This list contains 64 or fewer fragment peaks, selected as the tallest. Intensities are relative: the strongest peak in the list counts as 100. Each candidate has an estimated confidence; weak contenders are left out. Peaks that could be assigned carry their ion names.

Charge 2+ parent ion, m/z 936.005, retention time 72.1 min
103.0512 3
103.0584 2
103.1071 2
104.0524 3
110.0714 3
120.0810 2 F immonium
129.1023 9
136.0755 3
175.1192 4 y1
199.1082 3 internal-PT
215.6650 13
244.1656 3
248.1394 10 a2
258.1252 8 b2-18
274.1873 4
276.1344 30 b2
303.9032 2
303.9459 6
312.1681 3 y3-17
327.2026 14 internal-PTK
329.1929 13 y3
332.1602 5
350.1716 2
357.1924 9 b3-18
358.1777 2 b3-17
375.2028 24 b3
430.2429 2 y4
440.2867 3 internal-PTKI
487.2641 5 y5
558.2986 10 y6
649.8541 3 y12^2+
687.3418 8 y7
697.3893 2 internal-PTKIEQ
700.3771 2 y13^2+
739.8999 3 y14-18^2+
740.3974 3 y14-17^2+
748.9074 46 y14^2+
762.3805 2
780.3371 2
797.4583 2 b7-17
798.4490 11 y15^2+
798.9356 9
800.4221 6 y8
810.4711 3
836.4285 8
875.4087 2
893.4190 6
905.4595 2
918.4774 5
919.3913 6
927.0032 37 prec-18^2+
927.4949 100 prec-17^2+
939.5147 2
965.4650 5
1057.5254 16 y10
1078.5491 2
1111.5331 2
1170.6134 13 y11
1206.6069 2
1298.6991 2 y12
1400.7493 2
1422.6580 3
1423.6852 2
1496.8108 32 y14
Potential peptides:
1) QFVPTKIEQIEAGTPGR, almost certain
Formula: C83H135N23O26
Explained intensity: 78%
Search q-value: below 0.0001
Source protein: Thioredoxin reductase 1, cytoplasmic (Txnrd1, Q9JMH6)
Protein positions: 364-380
Order not shown by the fragments: Q1-F2, E8-Q9, P15-G16

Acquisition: Sample from Mus musculus. Proximal and distal colonic epithelium of healthy wild-type mice were compared using a combined metabolomics, lipidomics and proteomics workflow. Each colon region was sampled from four mice in three biopsies each. The proteomics data are label-free. The sample: genotype: wild type; health: healthy. The peptides result from digestion with trypsin. MS/MS on Q Exactive HF-X, fragmentation by HCD.